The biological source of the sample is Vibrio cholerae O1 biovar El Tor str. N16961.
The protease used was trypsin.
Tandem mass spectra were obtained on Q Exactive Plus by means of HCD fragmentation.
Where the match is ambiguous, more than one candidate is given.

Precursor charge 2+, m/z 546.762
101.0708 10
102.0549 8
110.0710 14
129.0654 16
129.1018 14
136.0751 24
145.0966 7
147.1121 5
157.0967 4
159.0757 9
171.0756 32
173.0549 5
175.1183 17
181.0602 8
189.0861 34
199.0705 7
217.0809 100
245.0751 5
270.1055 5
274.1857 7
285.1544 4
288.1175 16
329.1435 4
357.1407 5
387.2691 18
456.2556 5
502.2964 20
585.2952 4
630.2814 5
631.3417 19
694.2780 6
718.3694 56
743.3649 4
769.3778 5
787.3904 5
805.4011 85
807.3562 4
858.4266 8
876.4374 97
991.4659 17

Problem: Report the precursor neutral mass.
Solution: A neutral mass of 1091.509 Da follows from (m/z − 1.00728) × 2.

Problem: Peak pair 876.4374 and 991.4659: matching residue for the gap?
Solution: The residue mass of aspartate (D) is 115.0269, which matches the gap of 115.0285.

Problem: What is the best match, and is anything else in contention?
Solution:
* TDASSEDIVR, probability 0.99

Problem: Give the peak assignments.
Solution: b2 at 217.0809 | y8 at 876.4374 | y7 at 805.4011 | y6 at 718.3694 | a2 at 189.0861 | y4 at 502.2964 | y5 at 631.3417 | y3 at 387.2691 | y9 at 991.4659 | y1 at 175.1183 | b3 at 288.1175 | AS internal at 159.0757 | imm. E at 102.0549 | y8-H2O at 858.4266 | b2-H2O at 199.0705 | y2 at 274.1857 | b3-H2O at 270.1055 | ED internal at 245.0751 | b4-H2O at 357.1407 | y7-H2O at 787.3904

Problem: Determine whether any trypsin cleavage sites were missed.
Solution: The peptide contains none.

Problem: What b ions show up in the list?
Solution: b2 and b3.

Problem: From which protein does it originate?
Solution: Sodium/proline symporter (VC_A1071, Q9KKN1), residues 363 to 372.